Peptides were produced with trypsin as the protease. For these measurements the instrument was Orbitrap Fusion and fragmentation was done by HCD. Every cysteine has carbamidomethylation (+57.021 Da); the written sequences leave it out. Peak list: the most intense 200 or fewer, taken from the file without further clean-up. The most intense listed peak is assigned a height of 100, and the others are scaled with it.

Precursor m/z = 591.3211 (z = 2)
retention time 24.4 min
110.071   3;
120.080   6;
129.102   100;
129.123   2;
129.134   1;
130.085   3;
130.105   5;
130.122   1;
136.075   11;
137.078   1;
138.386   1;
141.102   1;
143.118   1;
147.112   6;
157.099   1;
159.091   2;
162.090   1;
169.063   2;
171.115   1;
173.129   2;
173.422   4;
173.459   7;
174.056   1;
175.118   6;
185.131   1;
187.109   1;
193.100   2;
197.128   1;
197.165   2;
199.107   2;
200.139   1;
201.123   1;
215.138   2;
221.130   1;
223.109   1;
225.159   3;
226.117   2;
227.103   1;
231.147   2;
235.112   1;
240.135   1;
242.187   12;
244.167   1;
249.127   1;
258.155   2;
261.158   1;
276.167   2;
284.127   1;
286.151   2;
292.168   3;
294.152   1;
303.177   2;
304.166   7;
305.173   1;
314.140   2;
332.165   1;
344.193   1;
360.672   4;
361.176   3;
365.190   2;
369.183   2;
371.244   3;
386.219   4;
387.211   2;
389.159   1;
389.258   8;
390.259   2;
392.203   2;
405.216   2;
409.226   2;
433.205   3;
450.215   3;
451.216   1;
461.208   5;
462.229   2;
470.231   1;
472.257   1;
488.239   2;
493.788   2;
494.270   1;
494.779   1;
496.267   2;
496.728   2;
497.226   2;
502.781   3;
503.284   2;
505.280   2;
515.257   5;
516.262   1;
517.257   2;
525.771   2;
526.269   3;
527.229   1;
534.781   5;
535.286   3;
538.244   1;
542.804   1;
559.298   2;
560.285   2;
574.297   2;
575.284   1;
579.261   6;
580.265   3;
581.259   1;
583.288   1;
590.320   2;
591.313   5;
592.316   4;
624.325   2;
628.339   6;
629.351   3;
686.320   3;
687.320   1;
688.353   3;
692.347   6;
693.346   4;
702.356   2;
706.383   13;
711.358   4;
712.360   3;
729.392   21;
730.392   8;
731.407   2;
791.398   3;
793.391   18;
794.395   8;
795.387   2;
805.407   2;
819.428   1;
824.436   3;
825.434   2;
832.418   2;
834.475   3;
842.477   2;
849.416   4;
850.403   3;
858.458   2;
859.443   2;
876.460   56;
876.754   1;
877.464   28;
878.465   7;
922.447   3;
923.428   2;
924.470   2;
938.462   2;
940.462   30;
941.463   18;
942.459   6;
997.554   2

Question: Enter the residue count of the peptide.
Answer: Peptide length = 9 residues.

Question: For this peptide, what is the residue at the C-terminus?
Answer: R, that is, arginine.

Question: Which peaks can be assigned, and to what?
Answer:
mz,ion
175.12,y1
303.18,y2
450.22,y3
579.26,y4
692.35,y5
793.39,y6
940.46,y7
534.78,y8 2+
242.19,b2
389.26,b3
286.15,y2-NH3
386.22,y3-CH4SO
515.26,y4-CH4SO
729.39,y6-CH4SO
876.46,y7-CH4SO
922.45,y7-H2O
923.43,y7-NH3
462.23,y7-NH3 2+
502.78,y8-CH4SO 2+
525.77,y8-H2O 2+
526.27,y8-NH3 2+
225.16,b2-NH3
371.24,b3-H2O
120.08,imm F
390.26,b3 isotope
451.22,y3 isotope
503.28,y8-CH4SO 2+ isotope
516.26,y4-CH4SO isotope
535.29,y8 2+ isotope
580.27,y4 isotope
693.35,y5 isotope
730.39,y6-CH4SO isotope
794.40,y6 isotope
877.46,y7-CH4SO isotope
878.47,y7-CH4SO 2nd isotope
941.46,y7 isotope
942.46,y7 2nd isotope

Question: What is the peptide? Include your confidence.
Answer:
  LKFTIEM[+15.9949]QR	99%

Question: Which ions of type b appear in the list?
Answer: b2 and b3.